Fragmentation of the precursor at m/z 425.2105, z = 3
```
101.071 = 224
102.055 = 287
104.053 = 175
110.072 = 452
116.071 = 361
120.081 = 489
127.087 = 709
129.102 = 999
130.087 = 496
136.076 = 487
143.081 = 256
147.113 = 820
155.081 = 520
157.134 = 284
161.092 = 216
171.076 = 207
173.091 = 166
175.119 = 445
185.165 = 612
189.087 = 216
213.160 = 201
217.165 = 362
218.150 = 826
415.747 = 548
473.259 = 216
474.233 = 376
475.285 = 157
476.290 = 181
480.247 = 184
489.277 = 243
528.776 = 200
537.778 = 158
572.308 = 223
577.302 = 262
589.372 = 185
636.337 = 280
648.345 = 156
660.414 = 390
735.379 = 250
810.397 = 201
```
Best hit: GPTAHGSSVFDAK (confidence 0.99)
Mods: none
Elemental formula: C55H84N16O19
Share of listed intensity explained: 43%
Bonds covered: 6 of 12
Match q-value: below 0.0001
Observed mass: 1272.610 Da
Stretches of unproven order: G1-P2, T3-A4, G6-V9, F10-D11
Labelled peaks:
mz,ion
110.072,imm H
120.081,imm F
127.087,a2
129.102,y1-H2O
130.087,y1-NH3
147.113,y1
155.081,b2
218.150,y2
474.233,y9^2+
480.247,y4
810.397,y8

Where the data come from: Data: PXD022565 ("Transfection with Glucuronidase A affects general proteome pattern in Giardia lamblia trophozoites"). The specimen is from Giardia duodenalis assemblage B. Conditions of this sample: strain: WBC6; material: trophozoites; genotype: wild type (untransfected); medium: modified TYI-S-33. Protease: trypsin. Tandem mass spectra were obtained on Q Exactive HF by means of HCD fragmentation.